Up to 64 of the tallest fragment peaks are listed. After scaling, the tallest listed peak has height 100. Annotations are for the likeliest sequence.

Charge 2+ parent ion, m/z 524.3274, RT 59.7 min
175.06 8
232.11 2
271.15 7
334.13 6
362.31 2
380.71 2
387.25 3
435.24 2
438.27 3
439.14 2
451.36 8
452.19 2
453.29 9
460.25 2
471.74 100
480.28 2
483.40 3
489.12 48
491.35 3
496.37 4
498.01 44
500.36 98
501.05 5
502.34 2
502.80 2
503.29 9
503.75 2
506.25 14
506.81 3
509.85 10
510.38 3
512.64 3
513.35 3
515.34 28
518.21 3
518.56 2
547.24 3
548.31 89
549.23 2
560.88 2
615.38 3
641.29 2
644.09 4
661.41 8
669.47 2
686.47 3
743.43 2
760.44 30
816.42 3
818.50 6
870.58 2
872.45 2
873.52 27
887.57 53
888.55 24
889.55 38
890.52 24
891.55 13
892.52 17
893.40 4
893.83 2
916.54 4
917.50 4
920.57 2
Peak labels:
175.06 → y1
387.25 → y3
500.36 → y4
615.38 → y5
686.47 → y6
362.31 → b1
548.31 → b3
661.41 → b4
760.44 → b5
873.52 → b6
271.15 → y2-NH3
483.40 → y4-NH3
515.34 → parent-H2O²⁺
549.23 → b3+i
Top hit: (tmtpro)-GADLVIR, confident, 99%
PTMs: a TMTpro tag on the N-terminus; Elemental formula: C40[13C]7H83N11[15N]2O13; Matched intensity: 37%; Source protein: ABC transporter, ATP-binding protein (KY5_7459, A0A291QLS1); Position in protein: 32-38; Precursor neutral mass: 1046.640 Da

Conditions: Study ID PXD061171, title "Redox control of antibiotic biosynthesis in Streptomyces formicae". Sample: Streptomyces formicae. The sample: material: whole-cell biomass; medium: SFM agar; time: 5 days growth. Protein digestion was performed with trypsin. Spectra from Orbitrap Eclipse, fragmentation method CID. The fragment scans are low resolution (about ±0.5 m/z).